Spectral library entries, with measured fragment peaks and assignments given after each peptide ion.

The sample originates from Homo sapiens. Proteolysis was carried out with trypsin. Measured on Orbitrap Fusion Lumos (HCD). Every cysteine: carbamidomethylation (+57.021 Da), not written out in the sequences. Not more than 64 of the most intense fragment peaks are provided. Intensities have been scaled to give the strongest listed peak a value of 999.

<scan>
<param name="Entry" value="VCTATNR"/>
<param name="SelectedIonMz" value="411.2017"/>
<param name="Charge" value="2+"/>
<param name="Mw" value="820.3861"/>
<mz_values>562.298 722.329 461.249 175.119 117.102 143.118 390.212 307.156 339.167 677.324 133.043 613.307 260.107 129.102 518.273 243.080 330.160 678.318 272.136 232.111 356.156 298.152 273.026 250.018 234.091 171.077 564.281 545.273 327.079 659.320 169.098 309.158 352.664 145.098 705.309 112.087 272.645 562.396 289.163 224.105 117.066 544.289 562.202 231.000 533.237 337.151 373.185 655.349 158.093 147.113 110.072 270.145 704.318 444.223 119.081 145.061 152.054 389.207 130.087 127.087 136.076 400.708 143.082 283.104</mz_values>
<intensity_values>999 489 366 281 278 185 158 137 133 126 120 116 105 103 93 90 88 84 82 81 77 77 77 76 73 70 68 68 68 67 62 61 59 58 56 54 53 53 52 52 52 50 50 49 49 47 47 45 45 43 43 42 42 42 42 41 41 41 40 39 39 38 38 37</intensity_values>
<ann>"y5" "y6" "y4" "y1" "" "" "y3" "" "" "" "immonium C(cam)" "" "b2" "" "" "" "" "" "y2-NH3" "a2" "" "" "" "" "" "" "" "y5-NH3" "" "" "" "" "y6-H2O 2+" "" "y6-NH3" "immonium R-NH3" "y5-H2O 2+" "" "y2" "" "" "y5-H2O" "" "" "b5" "" "y3-NH3" "" "y1-NH3" "" "" "" "y6-H2O" "y4-NH3" "" "" "" "" "" "" "" "" "" ""</ann>
</scan>
Confidence: confident, 99%

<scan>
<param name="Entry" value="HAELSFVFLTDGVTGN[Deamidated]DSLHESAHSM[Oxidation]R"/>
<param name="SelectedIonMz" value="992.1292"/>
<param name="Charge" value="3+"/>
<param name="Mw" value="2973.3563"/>
<mz_values>209.104 784.404 320.137 1494.666 931.473 338.148 906.423 685.335 769.364 181.109 640.320 451.233 1393.619 704.322 970.424 1558.670 971.455 833.363 1106.538 171.077 667.325 1044.553 971.136 175.120 1457.629 1650.752 1866.829 538.265 1221.573 826.386 857.882 520.255 747.838 825.881 1063.995 485.715 1317.652 482.250 756.407 1170.538 657.337 984.478 934.429 553.288 1765.788 453.716 1219.575 546.249 409.189 919.461 1285.568 345.188 1319.632 1145.561 1096.001 1287.612 1098.554 766.390 1022.495 985.537 1260.633 643.291 1180.686 334.178</mz_values>
<intensity_values>999 668 515 472 457 455 408 403 376 369 361 332 292 285 274 266 253 250 247 240 240 230 223 207 204 204 198 196 196 183 181 169 162 159 159 153 147 145 142 141 140 137 134 132 131 129 129 128 128 127 127 124 121 117 117 112 111 109 109 109 109 108 107 106</intensity_values>
<ann>"b2" "b7" "b3-H2O" "y14-CH4SO" "b8" "b3" "y8-CH4SO" "b6" "y7-CH4SO" "a2" "y6-CH4SO" "b4" "y13-CH4SO" "y6" "y8" "y14" "" "y7" "y10-CH4SO" "" "b6-H2O" "b9" "" "y1" "y13" "y16-CH4SO" "y18-CH4SO" "b5" "y11-CH4SO" "y16-CH4SO 2+ 13C" "y16 2+" "b5-H2O" "" "y16-CH4SO 2+" "y20-CH4SO 2+" "y8 2+" "b12" "y4-CH4SO" "a7" "y10" "a6" "" "" "y5-CH4SO" "y17-CH4SO" "y8-CH4SO 2+" "" "y4" "y3" "" "y11" "y3-CH4SO" "" "" "y20 2+" "" "" "b7-H2O" "" "" "b11" "y11 2+" "" "internal-SFV"</ann>
</scan>
Confidence: confident, 98%

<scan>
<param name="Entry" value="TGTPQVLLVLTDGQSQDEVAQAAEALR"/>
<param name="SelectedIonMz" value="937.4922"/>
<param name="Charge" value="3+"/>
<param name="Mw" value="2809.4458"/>
<mz_values>829.457 549.270 1172.594 630.360 758.420 928.523 1387.686 226.120 325.189 559.322 1057.566 175.120 909.534 474.238 792.464 359.242 1300.651 679.376 488.286 311.173 438.273 810.474 891.528 920.445 697.389 342.170 952.472 254.151 551.355 566.297 375.169 910.521 446.243 584.306 650.427 845.381 824.459 171.077 888.411 318.146 741.398 823.474 362.183 1283.632 1572.773 410.243 327.168 481.279 836.421 283.142 863.406 201.124 288.204 398.143 228.135 485.238 173.092 1039.536 268.166 919.477 1073.497 1437.761 515.250 707.330</mz_values>
<intensity_values>999 622 468 447 442 410 363 329 302 284 282 253 241 234 199 195 184 183 175 172 169 169 156 151 142 138 136 129 125 124 121 118 116 114 109 105 103 102 91 90 89 88 87 83 83 80 80 80 79 79 79 78 77 76 75 74 74 73 72 72 71 71 70 70</intensity_values>
<ann>"y8" "" "y11" "y6" "y7" "y9" "y13" "internal-PQ" "internal-PQV" "y5" "y10" "y1" "" "" "b8-H2O" "y3" "y12" "b7-H2O" "y4" "" "internal-PQVL" "b8" "b9-H2O" "" "b7" "" "" "" "internal-PQVLL" "b6-H2O" "" "y9-H2O" "" "b6" "internal-PQVLLV" "" "" "" "" "" "y7-NH3" "" "" "y12-NH3" "y15" "" "internal-TPQ" "" "" "" "" "" "y2" "" "internal-QV" "b5" "" "" "" "" "" "" "" ""</ann>
</scan>
Confidence: confident, 99%